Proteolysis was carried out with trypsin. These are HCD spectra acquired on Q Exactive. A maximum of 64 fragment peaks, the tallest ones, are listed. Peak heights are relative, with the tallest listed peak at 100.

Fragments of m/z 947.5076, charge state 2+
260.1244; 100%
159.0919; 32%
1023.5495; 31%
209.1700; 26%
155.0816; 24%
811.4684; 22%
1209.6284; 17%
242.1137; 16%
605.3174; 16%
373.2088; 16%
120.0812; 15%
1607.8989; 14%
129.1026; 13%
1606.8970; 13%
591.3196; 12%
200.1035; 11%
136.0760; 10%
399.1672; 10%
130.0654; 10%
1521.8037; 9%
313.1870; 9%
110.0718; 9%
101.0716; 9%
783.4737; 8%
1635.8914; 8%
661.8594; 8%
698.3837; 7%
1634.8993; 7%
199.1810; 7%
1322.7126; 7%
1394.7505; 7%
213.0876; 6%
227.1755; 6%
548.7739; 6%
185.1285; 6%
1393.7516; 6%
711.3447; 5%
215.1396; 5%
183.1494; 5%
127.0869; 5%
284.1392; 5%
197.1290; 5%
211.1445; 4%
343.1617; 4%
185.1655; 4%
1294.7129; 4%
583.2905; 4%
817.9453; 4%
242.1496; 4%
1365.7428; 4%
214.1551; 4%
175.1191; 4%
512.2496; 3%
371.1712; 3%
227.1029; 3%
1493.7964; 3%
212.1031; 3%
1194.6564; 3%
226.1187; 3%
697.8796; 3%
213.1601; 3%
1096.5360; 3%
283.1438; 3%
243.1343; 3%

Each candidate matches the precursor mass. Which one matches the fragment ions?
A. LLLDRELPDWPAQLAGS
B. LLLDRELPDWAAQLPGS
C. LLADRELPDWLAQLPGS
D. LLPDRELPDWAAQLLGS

C. Totals of matched b and y ions: 1 for A, 9 for B, 14 for C and 1 for D.

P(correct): 99%
Labelled peaks: y3 260.1244, imm(W) 159.0919, b9 1023.5495, int. PG 155.0816, b7 811.4684, b10 1209.6284, y3-H2O 242.1137, b10++ 605.3174, y4 373.2088, a14 M+1 1607.8989, a14 1606.8970, int. AQ 200.1035, int. PDW 399.1672, b13 1521.8037, int. LAQ 313.1870, imm(Q) 101.0716, a7 783.4737, b14 M+1 1635.8914, b11++ 661.8594, b6 698.3837, b14 1634.8993, a2 199.1810, b11 1322.7126, b12 M+1 1394.7505, int. PD 213.0876, b2 227.1755, int. LA 185.1285, b12 1393.7516, int. PDWLAQ 711.3447, int. EL-CO 215.1396, int. LP-CO 183.1494, int. PG-CO 127.0869, int. LP 211.1445, a11 1294.7129, int. PDWLA 583.2905, b14++ 817.9453, int. QL 242.1496, int. QL-CO 214.1551, int. LPDW 512.2496, int. EL 243.1343